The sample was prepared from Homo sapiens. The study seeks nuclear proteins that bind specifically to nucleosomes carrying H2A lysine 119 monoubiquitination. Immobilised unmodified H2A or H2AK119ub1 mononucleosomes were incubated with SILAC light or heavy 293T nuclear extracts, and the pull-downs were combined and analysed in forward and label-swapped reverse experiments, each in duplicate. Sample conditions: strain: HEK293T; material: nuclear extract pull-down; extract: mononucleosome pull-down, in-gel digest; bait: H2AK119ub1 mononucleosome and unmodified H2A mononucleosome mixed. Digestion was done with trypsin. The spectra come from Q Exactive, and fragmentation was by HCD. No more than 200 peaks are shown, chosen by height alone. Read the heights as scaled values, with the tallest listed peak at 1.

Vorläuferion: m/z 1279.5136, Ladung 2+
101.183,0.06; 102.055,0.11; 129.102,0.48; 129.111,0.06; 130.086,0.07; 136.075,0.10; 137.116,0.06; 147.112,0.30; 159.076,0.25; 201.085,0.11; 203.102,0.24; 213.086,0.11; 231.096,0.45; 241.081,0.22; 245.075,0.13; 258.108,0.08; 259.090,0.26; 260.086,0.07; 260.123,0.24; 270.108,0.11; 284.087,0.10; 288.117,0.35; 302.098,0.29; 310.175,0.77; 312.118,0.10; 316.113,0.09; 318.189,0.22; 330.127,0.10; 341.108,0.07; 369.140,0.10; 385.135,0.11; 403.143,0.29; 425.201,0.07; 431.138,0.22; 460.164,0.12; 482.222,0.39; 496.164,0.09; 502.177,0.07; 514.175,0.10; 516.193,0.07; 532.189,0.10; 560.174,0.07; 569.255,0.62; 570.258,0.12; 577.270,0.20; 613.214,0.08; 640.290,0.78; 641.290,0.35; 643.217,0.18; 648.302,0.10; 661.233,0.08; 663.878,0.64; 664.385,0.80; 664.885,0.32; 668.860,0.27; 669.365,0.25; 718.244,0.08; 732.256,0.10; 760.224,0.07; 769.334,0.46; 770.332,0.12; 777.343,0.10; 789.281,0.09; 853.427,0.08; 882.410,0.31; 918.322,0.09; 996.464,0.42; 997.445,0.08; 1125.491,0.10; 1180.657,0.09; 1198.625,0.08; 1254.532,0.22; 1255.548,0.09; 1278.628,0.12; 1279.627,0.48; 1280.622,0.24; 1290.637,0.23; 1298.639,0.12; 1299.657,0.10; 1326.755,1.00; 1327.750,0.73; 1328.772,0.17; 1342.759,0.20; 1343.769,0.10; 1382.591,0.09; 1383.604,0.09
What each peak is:
147.112 → y1
310.175 → y2
425.201 → y3
482.222 → y4
569.255 → y5
640.290 → y6
769.334 → y7
882.410 → y8
996.464 → y9
1125.491 → y10
1254.532 → y11
1382.591 → y12
231.096 → b2
288.117 → b3
403.143 → b4
532.189 → b5
661.233 → b6
732.256 → b7
918.322 → b8
129.102 → y1-H2O
130.086 → y1-NH3
213.086 → b2-H2O
270.108 → b3-H2O
385.135 → b4-H2O
514.175 → b5-H2O
643.217 → b6-H2O
203.102 → a2
260.123 → a3
159.076 → int AS
201.085 → int EA
241.081 → int EE-H2O
245.075 → int DE
258.108 → int AE(+57.02)
259.090 → int EE
260.086 → int SGD
284.087 → int EGD-H2O
302.098 → int EGD
312.118 → int EEA-H2O
316.113 → int E(+57.02)E
330.127 → int EEA
431.138 → int EGDE
516.193 → int EEAE(+57.02)
102.055 → imm. E
136.075 → imm. Y
570.258 → y5 iso1
641.290 → y6 iso1
770.332 → y7 iso1
1383.604 → y12 iso1
Peptide call: TEGDEEAE(+57.02)EEQEENLEASGDYK (prob. 45%); alternatively TEGDEEAEEE(+57.02)QEENLEASGDYK (prob. 10%); alternatively TEGDEE(+57.02)AEEEQEENLEASGDYK (prob. 10%); alternatively TEGDEEAEE(+57.02)EQEENLEASGDYK (prob. 10%); alternatively another sequence or form (prob. 25%)